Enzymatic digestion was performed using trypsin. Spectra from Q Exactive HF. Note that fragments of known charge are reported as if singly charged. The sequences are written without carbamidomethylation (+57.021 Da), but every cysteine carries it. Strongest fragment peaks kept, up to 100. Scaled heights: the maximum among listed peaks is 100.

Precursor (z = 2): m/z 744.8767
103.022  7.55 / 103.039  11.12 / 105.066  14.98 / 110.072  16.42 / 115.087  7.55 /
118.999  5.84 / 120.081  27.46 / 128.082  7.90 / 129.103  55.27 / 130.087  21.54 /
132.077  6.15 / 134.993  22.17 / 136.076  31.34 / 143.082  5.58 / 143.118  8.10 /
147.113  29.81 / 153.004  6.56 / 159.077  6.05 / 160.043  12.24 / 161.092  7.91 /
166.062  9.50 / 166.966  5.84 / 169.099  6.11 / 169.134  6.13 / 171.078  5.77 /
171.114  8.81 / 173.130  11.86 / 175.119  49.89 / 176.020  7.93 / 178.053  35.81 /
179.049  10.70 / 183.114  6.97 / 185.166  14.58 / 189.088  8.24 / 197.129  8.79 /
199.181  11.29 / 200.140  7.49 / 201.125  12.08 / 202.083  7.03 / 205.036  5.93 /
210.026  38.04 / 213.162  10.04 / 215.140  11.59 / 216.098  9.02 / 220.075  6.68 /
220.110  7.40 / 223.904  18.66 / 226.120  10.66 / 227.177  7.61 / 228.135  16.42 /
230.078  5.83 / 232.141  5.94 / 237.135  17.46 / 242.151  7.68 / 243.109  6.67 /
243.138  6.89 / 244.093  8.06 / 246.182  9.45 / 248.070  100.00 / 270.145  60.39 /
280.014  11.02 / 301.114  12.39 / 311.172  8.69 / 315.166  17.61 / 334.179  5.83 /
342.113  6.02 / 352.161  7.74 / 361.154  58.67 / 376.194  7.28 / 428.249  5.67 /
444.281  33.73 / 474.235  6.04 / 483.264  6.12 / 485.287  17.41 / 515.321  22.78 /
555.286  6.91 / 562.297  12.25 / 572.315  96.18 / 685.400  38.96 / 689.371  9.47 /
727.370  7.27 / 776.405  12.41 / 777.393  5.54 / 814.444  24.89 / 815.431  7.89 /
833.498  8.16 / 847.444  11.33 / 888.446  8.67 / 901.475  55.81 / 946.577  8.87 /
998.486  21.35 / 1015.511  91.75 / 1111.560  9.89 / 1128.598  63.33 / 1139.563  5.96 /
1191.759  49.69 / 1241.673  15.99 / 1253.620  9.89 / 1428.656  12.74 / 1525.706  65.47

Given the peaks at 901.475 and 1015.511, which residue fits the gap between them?
A difference of 114.036 is observed; it matches asparagine (N), residue mass 114.043.

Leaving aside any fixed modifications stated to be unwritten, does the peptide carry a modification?
Negative.

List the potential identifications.
SCILNSELPVNSR
Posterior probability: 99%

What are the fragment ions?
175.119 y1+; 220.075 a2+; 248.070 b2+; 311.172 int PVN; 315.166 int LNS; 361.154 b3+; 376.194 y3+; 428.249 int ILNS; 474.235 b4+; 555.286 y5-NH3+; 572.315 y5+; 685.400 y6+; 814.444 y7+; 901.475 y8+; 998.486 y9-NH3+; 1015.511 y9+; 1128.598 y10+; 1241.673 y11+

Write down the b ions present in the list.
b2, b3 and b4.

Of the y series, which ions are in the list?
y1, y3, y5, y6, y7, y8, y9, y10 and y11.

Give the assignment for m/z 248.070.
At m/z 248.070 the ion is b2+, which denotes the first 2 residues (SC), charge 1+.

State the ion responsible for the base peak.
Assignment for m/z 248.070: b2+, i.e. the first 2 residues (SC), charge 1+.